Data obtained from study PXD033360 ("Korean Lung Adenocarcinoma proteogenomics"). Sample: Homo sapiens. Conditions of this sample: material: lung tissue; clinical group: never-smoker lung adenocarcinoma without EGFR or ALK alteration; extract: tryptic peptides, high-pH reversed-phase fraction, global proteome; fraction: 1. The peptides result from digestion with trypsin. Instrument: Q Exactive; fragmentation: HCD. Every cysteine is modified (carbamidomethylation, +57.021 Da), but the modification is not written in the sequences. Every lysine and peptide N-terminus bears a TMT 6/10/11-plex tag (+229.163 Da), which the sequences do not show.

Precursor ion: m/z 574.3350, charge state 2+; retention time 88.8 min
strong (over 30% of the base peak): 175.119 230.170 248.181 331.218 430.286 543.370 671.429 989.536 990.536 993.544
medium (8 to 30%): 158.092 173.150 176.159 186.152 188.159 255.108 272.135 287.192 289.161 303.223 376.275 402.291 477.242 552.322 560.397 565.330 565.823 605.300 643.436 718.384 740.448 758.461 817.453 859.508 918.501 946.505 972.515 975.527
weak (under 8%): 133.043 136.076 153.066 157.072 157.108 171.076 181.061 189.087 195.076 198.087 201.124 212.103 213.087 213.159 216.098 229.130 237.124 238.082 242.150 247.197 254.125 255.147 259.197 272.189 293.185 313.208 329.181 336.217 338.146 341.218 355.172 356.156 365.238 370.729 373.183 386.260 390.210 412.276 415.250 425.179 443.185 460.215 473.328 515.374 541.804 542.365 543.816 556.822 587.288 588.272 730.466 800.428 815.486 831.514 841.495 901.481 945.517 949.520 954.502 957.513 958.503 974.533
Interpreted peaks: 175.119 y1, 289.161 y2, 390.210 y3, 477.242 y4, 605.300 y5, 718.384 y6, 817.453 y7, 331.218 b1, 430.286 b2, 543.370 b3, 671.429 b4, 758.461 b5, 859.508 b6, 157.108 y1-H2O, 158.092 y1-NH3, 272.135 y2-NH3, 373.183 y3-NH3, 460.215 y4-NH3, 587.288 y5-H2O, 588.272 y5-NH3, 800.428 y7-NH3, 412.276 b2-H2O, 740.448 b5-H2O, 841.495 b6-H2O, 303.223 a1, 402.291 a2, 515.374 a3, 643.436 a4, 730.466 a5, 831.514 a6, 565.330 precursor-H2O++, 565.823 precursor-NH3++, 171.076 int. ST-H2O, 189.087 int. ST, 198.087 int. QS-H2O, 213.159 int. VL, 216.098 int. QS, 242.150 int. LQ, 329.181 int. LQS, 341.218 int. VLQ, 230.170 whole tag
Putative IDs: {"TVLQSTNR": 0.99}
PTMs: only the fixed ones
Calculated monoisotopic mass: 1146.6560 Da
Share of listed intensity explained: 58%
Bond coverage: 7 of 7
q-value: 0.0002
Observed mass: 1146.655 Da
Order taken from the database: none